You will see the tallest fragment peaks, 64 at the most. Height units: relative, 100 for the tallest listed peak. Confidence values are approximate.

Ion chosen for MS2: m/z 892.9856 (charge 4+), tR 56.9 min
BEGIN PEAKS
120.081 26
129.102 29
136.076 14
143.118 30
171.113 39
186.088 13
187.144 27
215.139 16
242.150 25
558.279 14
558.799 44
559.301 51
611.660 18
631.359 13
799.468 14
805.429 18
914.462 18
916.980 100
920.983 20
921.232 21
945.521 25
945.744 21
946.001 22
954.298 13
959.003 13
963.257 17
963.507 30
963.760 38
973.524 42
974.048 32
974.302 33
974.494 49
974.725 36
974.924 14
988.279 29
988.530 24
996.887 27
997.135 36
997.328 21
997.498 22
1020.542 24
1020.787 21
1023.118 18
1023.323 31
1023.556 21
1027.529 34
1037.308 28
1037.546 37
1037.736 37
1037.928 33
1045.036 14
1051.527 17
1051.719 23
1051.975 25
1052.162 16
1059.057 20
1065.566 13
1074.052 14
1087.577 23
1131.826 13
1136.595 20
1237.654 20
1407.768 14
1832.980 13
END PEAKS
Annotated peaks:
y1-H2O	129.102
immonium Y	136.076
int(AGG)	186.088
a2	187.144
b2	215.139
b5	558.279
y17+++	611.660
y5	631.359
b8	914.462
y17++	916.980
y18++	973.524
b9	1027.529
y9	1065.566
y10	1136.595
y11	1237.654
y13	1407.768
y17	1832.980
Candidate peptides:
1. TLDDLIENIIANAGGILPEAQGLTASYALHAYLK (0.90)
Mods: none
Molecular formula: C161H258N40O51
Calculated monoisotopic mass: 3567.8825 Da
Explained intensity: 26%
Backbone bonds with an ion: 11 of 33
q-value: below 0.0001
Taxon: Akkermansia muciniphila
Observed mass: 3567.913 Da
Residues the ladder does not order: T1-L2, D3-L5, I6-N8, I10-I16, P18-Q21, G22-L23, S26-L29, H30-K34

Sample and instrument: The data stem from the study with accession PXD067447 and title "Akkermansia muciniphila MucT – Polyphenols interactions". The analysed material came from Akkermansia muciniphila ATCC BAA-835. Cleavage enzyme: trypsin. The measurements used Orbitrap Exploris 480 as the mass spectrometer and HCD for fragmentation.